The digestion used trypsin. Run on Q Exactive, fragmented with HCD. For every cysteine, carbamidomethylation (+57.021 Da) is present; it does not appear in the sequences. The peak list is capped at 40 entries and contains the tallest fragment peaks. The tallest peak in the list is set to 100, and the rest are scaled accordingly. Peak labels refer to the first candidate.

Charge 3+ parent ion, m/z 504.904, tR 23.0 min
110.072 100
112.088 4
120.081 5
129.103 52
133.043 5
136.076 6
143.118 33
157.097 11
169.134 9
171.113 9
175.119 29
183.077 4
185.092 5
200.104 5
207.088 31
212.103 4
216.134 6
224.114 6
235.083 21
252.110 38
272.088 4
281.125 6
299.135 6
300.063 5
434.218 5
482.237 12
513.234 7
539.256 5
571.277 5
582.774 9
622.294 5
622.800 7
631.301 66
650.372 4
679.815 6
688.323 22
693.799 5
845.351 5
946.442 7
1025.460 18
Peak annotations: imm H = 110.072, imm R-NH3 = 112.088, imm F = 120.081, PS-CO internal = 157.097, y1 = 175.119, PS internal = 185.092, NP internal = 212.103, a2 = 224.114, b2-NH3 = 235.083, b2 = 252.110, NPS-H2O internal = 281.125, NPS internal = 299.135, y8++ = 482.237, y9++ = 539.256, y10++ = 582.774, y11-H2O++ = 622.294, y11-H2O++ iso1 = 622.800, y11++ = 631.301, y12-NH3++ = 679.815, y12++ = 688.323, y8-NH3 = 946.442
Candidates, best first: {"HNPSNPSFADRDR": "99%"}
Bond coverage: 6 of 12; Measured neutral mass: 1511.690 Da